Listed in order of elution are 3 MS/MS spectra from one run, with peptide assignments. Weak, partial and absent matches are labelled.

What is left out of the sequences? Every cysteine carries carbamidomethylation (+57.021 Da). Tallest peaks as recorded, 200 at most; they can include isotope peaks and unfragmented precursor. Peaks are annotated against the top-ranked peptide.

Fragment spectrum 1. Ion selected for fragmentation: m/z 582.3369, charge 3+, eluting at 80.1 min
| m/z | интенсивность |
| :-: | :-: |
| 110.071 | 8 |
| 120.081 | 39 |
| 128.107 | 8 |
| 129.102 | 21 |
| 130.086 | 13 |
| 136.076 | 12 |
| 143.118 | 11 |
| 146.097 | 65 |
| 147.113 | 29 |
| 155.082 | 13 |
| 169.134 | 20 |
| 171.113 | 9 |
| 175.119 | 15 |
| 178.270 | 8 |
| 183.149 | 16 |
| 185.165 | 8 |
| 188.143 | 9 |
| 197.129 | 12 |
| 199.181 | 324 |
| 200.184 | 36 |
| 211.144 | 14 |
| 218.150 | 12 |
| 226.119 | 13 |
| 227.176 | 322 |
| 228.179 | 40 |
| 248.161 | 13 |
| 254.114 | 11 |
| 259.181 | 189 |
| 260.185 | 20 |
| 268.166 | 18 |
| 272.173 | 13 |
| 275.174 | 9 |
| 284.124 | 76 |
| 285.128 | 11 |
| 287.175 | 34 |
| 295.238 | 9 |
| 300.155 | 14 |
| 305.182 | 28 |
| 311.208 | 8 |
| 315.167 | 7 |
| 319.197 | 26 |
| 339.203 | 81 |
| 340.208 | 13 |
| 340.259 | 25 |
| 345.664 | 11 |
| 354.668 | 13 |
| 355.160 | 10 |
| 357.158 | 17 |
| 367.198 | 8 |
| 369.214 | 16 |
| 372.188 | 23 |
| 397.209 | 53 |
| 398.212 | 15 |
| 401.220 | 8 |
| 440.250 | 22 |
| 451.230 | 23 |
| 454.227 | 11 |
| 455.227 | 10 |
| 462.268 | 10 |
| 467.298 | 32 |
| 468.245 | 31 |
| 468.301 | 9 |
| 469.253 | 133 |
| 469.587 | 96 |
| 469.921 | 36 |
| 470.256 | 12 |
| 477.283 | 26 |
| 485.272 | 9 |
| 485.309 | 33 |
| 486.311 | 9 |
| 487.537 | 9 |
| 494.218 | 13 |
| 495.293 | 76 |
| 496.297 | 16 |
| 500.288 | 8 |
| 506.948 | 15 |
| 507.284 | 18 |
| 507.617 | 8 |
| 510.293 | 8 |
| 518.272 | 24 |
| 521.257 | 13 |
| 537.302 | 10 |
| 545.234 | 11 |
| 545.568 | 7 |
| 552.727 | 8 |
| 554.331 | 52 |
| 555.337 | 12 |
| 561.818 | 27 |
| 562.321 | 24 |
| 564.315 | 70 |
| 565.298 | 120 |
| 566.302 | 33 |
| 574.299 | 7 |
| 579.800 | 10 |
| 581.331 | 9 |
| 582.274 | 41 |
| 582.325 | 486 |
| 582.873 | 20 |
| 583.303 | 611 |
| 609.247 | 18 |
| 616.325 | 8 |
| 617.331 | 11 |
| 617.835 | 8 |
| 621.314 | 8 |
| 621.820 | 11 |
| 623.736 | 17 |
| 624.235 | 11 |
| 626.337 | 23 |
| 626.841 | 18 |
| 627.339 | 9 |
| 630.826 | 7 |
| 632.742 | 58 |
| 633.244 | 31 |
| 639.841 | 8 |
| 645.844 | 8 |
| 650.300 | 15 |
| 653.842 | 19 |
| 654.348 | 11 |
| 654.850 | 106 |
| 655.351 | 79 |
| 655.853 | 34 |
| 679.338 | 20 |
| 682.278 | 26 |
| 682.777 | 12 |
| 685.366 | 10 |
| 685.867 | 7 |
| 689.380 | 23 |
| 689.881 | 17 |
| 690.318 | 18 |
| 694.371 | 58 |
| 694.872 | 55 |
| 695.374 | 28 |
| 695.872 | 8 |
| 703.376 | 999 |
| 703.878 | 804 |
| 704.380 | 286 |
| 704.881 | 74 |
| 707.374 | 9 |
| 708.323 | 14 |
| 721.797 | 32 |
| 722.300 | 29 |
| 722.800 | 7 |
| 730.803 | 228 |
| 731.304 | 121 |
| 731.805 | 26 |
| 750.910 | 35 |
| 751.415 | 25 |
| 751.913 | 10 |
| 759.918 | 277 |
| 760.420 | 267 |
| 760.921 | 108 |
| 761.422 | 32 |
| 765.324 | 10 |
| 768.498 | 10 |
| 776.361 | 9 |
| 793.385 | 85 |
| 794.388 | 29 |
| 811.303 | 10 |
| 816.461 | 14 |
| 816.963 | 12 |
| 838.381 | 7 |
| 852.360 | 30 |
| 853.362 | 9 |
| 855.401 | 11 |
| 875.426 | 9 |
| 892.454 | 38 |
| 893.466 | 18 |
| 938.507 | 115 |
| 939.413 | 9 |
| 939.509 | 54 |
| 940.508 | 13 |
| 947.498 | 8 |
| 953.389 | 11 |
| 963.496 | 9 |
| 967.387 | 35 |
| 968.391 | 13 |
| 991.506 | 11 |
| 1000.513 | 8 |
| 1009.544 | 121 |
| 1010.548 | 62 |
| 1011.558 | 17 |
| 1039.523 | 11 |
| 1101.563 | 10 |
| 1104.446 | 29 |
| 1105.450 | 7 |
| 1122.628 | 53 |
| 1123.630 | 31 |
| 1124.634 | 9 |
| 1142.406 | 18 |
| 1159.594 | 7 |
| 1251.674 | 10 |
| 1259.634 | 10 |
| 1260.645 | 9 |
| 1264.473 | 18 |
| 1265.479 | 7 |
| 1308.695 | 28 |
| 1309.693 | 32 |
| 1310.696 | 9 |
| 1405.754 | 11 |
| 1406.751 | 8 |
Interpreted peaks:
ion	m/z
y1	147.113
y2	248.161
y3	305.182
y9	938.507
y10	1009.544
y11	1122.628
y11^2	561.818
y12	1251.674
y12^2	626.337
y13	1308.695
y13^2	654.850
y14	1405.754
y14^2	703.376
y14^3	469.253
y15^2	759.918
y15^3	506.948
y16^2	816.461
b2	227.176
b3	340.259
y1-18	129.102
y1-17	130.086
y3-18	287.175
y8-17	793.385
y12-18^2	617.331
y13-18^2	645.844
y14-18^2	694.371
y15-18^2	750.910
a2	199.181
internal-AV-28	143.118
internal-PG	155.082
internal-AV	171.113
internal-LP-28	183.149
internal-LP	211.144
internal-LPG	268.166
internal-PGE	284.124
internal-GEL	300.155
internal-VSE[Dehydrated]G	355.160
internal-LPGE	397.209
internal-PGELA	468.245
H immonium	110.071
a2 13C	200.184
b2 13C	228.179
internal-PGE 13C	285.128
internal-LPGE 13C	398.212
y14^3 13C	469.587
y14^3 13C2	469.921
y14^3 13C3	470.256
y15^3 13C	507.284
y15^3 13C2	507.617
y11^2 13C	562.321
y12-18^2 13C	617.835
y12^2 13C	626.841
y12^2 13C2	627.339
y13^2 13C	655.351
y13^2 13C2	655.853
y14-18^2 13C	694.872
y14-18^2 13C2	695.374
y14-18^2 13C3	695.872
y14^2 13C	703.878
y14^2 13C2	704.380
y14^2 13C3	704.881
y15-18^2 13C	751.415
y15-18^2 13C2	751.913
y15^2 13C	760.420
y15^2 13C2	760.921
y15^2 13C3	761.422
y8-17 13C	794.388
y16^2 13C	816.963
y9 13C	939.509
y9 13C2	940.508
y10 13C	1010.548
y10 13C2	1011.558
y11 13C	1123.630
y11 13C2	1124.634
y13 13C	1309.693
y13 13C2	1310.696
y14 13C	1406.751
Best hit: LLLPGELAKHAVSE[Dehydrated]GTK (0.30) / LLLPGELAKHAVS[Dehydrated]EGTK (0.25) / something unlisted (0.45)
Measured neutral mass: 1743.989 Da

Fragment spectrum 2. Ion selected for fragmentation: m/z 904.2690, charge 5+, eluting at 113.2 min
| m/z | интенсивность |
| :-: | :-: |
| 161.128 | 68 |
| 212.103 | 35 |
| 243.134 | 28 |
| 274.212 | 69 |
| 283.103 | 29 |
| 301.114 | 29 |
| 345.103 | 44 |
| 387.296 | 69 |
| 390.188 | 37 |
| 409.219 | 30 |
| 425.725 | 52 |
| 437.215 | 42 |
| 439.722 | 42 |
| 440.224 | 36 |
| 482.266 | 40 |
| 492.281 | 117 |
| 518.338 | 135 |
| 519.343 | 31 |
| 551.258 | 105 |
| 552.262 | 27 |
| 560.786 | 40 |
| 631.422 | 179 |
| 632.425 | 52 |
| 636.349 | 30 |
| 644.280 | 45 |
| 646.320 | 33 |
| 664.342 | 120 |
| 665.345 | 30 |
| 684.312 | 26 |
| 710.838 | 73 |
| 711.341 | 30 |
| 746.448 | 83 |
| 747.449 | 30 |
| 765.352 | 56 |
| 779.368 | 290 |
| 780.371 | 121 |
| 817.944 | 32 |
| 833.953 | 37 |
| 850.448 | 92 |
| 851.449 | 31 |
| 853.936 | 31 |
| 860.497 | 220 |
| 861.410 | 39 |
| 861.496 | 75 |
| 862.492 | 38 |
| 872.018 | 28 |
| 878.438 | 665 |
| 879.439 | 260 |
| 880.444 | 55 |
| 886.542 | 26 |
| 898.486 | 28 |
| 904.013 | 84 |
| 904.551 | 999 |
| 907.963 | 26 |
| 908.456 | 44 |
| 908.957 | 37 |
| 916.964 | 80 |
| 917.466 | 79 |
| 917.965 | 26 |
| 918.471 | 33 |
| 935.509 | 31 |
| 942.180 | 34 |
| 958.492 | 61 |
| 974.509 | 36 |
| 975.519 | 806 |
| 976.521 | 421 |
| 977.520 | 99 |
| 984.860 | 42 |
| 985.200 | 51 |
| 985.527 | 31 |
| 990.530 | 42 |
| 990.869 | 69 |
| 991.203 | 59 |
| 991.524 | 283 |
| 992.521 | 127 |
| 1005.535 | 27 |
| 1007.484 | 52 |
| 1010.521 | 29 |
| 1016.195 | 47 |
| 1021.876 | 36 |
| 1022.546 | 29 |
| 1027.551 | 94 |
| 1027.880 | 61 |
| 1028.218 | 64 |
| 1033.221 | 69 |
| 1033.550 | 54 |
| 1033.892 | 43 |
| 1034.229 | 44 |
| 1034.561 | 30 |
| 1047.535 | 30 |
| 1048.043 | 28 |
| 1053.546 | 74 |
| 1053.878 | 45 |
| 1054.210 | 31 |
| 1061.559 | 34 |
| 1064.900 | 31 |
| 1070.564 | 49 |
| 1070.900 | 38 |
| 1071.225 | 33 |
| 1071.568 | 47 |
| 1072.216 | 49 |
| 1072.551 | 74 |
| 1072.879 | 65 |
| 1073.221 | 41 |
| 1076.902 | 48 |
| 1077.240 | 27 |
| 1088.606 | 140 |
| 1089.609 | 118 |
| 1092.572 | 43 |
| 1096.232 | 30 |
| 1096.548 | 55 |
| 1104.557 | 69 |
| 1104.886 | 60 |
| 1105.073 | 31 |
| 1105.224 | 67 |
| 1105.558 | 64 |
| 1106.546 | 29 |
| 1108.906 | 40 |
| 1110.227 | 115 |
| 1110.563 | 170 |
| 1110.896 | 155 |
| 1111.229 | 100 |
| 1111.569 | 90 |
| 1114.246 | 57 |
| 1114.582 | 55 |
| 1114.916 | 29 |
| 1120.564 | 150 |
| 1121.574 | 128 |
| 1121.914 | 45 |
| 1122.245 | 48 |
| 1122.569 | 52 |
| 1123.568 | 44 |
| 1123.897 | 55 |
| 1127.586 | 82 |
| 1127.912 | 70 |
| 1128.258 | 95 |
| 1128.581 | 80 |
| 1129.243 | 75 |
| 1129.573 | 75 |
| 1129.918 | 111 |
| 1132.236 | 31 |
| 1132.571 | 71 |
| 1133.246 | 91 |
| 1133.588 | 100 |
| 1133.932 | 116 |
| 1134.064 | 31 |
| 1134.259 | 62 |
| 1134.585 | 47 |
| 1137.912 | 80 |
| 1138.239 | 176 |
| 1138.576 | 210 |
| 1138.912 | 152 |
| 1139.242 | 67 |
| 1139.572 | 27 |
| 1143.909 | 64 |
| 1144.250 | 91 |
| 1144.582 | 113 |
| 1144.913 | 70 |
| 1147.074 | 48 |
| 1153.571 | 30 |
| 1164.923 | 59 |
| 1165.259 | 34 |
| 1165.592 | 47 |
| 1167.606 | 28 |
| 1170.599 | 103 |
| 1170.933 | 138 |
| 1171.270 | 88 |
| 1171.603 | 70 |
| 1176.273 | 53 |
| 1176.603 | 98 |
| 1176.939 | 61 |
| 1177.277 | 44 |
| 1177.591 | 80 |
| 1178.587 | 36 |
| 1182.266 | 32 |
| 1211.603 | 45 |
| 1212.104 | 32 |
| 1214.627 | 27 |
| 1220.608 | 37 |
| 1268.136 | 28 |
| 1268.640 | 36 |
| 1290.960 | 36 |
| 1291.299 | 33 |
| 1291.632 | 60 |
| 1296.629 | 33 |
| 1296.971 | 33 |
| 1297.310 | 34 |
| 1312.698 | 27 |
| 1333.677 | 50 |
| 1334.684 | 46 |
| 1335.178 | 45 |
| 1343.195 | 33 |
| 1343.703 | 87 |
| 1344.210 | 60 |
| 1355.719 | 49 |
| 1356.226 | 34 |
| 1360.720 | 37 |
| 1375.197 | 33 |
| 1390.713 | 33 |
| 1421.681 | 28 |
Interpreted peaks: nothing assigned
Best hit: unknown
Measured neutral mass: 4516.309 Da

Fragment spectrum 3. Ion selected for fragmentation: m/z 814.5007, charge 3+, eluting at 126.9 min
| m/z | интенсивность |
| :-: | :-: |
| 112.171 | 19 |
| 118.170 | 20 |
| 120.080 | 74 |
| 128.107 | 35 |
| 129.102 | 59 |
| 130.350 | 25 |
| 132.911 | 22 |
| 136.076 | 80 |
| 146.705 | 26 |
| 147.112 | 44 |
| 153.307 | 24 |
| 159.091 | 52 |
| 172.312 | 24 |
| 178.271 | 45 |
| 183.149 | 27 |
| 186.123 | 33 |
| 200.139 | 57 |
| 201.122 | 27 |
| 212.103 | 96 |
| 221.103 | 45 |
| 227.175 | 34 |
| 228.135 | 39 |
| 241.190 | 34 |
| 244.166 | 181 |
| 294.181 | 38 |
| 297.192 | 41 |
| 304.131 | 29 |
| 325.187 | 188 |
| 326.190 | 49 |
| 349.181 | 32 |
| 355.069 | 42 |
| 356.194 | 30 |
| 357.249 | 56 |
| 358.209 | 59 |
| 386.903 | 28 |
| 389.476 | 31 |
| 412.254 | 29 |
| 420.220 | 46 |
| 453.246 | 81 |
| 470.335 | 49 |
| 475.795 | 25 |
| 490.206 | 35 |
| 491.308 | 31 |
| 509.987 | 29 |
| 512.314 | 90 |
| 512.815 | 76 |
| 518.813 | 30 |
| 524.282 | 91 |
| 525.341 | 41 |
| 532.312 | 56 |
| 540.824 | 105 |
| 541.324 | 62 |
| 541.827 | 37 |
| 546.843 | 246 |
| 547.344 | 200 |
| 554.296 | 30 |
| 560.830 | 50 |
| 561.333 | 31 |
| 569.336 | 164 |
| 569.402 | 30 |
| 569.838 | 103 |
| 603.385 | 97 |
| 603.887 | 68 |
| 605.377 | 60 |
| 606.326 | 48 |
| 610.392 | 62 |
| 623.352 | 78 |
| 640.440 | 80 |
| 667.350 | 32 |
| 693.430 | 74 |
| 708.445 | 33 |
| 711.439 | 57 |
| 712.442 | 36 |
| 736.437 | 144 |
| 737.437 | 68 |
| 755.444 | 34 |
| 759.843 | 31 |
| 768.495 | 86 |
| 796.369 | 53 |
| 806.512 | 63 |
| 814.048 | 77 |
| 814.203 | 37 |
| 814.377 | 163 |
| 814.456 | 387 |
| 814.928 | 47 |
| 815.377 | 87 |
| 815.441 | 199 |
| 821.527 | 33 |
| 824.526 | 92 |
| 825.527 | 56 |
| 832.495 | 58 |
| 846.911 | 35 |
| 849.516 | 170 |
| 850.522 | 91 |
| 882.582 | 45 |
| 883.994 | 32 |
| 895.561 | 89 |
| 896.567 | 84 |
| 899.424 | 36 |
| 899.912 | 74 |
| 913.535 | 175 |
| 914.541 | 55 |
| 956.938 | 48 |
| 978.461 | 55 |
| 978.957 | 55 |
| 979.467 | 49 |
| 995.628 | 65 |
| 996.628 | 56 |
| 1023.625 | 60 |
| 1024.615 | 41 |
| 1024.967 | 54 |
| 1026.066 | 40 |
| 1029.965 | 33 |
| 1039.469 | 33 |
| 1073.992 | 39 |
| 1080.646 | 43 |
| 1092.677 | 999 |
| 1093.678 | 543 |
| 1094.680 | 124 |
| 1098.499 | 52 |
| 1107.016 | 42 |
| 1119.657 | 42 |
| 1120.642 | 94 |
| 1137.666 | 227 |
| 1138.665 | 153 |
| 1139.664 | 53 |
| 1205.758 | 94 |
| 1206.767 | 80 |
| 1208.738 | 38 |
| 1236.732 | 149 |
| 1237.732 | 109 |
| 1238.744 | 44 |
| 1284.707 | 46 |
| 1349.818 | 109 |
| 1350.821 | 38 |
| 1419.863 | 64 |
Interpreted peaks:
ion	m/z
y1	147.112
y2	244.166
y3	357.249
y4	470.335
y5	569.402
y6	640.440
y7	768.495
y9	995.628
y10	1092.677
y10^2	546.843
y11	1205.758
y11^2	603.385
b6	610.392
b7	711.439
b8	824.526
b9	895.561
b10	1023.625
b10^2	512.314
b11	1080.646
b11^2	540.824
b12	1137.666
b12^2	569.336
b13	1236.732
b14	1349.818
y1-18	129.102
b7-18	693.430
b8-18	806.512
b11-17^2	532.312
b12-18	1119.657
b12-17	1120.642
a13	1208.738
internal-NI-28	200.139
internal-VT	201.122
internal-PN	212.103
internal-LL	227.175
internal-NI	228.135
internal-LPN	325.187
internal-NIQ	356.194
internal-IQAV	412.254
internal-PNIQ	453.246
internal-PNIQA	524.282
internal-PNIQAV	623.352
internal-LPN 13C	326.190
b10^2 13C	512.815
b11^2 13C	541.324
b11^2 13C2	541.827
y10^2 13C	547.344
b12^2 13C	569.838
y11^2 13C	603.887
b7 13C	712.442
b8 13C	825.527
b9 13C	896.567
y9 13C	996.628
y10 13C	1093.678
y10 13C2	1094.680
b12 13C	1138.665
b12 13C2	1139.664
y11 13C	1206.767
b13 13C	1237.732
b13 13C2	1238.744
b14 13C	1350.821
Best hit: [Acetyl]-KLLGGVTIAQGGVLPNIQAVLLPK (0.50) / K[Acetyl]LLGGVTIAQGGVLPNIQAVLLPK (0.45)
Measured neutral mass: 2440.480 Da

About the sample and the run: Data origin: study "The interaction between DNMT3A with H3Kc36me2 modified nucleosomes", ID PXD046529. The sample comes from Homo sapiens. Conditions of this sample: material: recombinant DNMT3A1 (1-427) in complex with H3Kc36me2 nucleosomes; treatment: EDC/sulfo-NHS cross-linking; extract: gel bands above DNMT3A1 1-427, tryptic digest. Digestion: trypsin. Instrument = Orbitrap Fusion Lumos.